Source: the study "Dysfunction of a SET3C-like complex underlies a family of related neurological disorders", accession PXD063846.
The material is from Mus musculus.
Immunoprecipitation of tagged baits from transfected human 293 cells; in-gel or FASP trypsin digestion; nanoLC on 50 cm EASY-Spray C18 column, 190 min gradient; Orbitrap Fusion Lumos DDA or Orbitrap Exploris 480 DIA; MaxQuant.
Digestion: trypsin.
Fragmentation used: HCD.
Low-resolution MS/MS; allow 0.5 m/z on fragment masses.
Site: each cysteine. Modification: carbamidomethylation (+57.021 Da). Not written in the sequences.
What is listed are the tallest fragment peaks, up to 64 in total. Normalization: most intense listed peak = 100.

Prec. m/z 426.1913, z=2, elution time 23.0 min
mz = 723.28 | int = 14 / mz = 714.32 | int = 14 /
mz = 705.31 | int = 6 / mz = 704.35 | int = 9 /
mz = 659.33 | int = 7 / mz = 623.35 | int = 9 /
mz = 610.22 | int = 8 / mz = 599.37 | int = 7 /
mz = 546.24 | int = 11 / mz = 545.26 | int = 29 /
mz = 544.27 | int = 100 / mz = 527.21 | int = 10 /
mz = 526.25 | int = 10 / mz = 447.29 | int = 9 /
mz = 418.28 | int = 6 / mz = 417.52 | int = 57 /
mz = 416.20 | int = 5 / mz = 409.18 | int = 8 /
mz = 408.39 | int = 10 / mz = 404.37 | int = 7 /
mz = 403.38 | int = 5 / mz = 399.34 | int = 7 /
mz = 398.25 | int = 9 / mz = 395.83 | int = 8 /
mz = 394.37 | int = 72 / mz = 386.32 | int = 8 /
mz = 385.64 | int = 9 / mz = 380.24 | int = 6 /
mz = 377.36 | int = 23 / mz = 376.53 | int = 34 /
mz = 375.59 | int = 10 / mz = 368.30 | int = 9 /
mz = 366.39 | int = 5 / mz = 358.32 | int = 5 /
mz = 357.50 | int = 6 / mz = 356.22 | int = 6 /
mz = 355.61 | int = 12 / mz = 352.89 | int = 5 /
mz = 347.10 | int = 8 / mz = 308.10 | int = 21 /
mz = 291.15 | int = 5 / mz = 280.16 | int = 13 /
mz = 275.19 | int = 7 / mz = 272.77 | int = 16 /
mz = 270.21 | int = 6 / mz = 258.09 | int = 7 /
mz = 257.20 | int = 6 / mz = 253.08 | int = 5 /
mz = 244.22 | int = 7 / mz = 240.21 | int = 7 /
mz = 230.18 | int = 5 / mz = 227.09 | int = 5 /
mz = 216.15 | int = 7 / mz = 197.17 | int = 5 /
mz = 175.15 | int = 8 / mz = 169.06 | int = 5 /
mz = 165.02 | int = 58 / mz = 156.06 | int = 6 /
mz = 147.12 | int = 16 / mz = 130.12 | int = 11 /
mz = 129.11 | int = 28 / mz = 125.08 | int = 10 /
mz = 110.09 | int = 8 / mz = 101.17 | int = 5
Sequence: M[+15.9949]CPATQK
Reliability: high
Error: +0.4 ppm
Share of listed intensity explained: 43%
Bond coverage: 6 of 6
Species: Mus musculus
Neutral mass: 850.368 Da
Fragment assignments:
* 129.11 = y1-18
* 147.12 = y1
* 257.20 = y2-18
* 258.09 = y2-17
* 272.77 = y5^2
* 275.19 = y2
* 280.16 = a2
* 308.10 = b2
* 376.53 = y3
* 417.52 = prec-18^2
* 447.29 = y4
* 526.25 = y5-18
* 527.21 = y5-17
* 544.27 = y5
* 545.26 = y5 13C
* 704.35 = y6